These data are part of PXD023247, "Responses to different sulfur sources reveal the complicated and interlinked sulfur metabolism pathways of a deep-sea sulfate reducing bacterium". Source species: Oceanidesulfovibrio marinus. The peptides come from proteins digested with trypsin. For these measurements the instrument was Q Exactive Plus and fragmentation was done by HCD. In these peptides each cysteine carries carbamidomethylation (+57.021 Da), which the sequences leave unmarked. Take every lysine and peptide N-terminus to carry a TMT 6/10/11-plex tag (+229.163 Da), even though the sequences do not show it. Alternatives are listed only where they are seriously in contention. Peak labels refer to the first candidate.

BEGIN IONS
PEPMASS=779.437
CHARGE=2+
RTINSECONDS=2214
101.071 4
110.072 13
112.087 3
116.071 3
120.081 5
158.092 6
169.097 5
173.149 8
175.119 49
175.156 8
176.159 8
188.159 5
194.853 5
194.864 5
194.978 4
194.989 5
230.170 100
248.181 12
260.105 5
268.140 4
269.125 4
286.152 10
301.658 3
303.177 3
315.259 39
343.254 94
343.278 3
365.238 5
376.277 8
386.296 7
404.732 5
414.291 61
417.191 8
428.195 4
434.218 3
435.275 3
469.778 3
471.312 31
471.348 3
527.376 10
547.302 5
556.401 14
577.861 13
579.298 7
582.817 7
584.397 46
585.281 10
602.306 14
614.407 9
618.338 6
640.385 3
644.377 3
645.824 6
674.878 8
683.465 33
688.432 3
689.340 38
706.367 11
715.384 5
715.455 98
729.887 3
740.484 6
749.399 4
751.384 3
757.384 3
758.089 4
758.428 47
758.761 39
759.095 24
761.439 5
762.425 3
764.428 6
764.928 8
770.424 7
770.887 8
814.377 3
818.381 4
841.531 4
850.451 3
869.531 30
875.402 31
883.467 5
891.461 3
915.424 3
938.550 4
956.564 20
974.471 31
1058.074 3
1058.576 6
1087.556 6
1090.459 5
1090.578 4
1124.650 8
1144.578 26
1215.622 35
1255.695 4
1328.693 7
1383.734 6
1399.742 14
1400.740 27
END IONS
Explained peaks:
175.119 y1
303.177 y2
434.218 y3
602.306 y5
689.340 y6
818.381 y7
875.402 y8
974.471 y9
1087.556 y10
1144.578 y11
1215.622 y12
343.254 b1
414.291 b2
471.312 b3
584.397 b4
683.465 b5
740.484 b6
869.531 b7
956.564 b8
1124.650 b10
1255.695 b11
158.092 y1-NH3
286.152 y2-NH3
417.191 y3-NH3
585.281 y5-NH3
938.550 b8-H2O
315.259 a1
386.296 a2
556.401 a4
841.531 a7
770.424 prec-H2O^2+
169.097 PA internal
260.105 MQ internal
428.195 PAMQ internal
101.071 Imm-Q
112.087 Imm-R-NH3
230.170 tag ion
Candidate peptides: {"LAGIVGESPAMQR": "secure, 99%"}
Calculated mass: 1556.8548 Da
Intensity explained: 59%
Cleavages seen: 11 of 12
Observed mass: 1556.859 Da
Order not shown by the fragments: P9-A10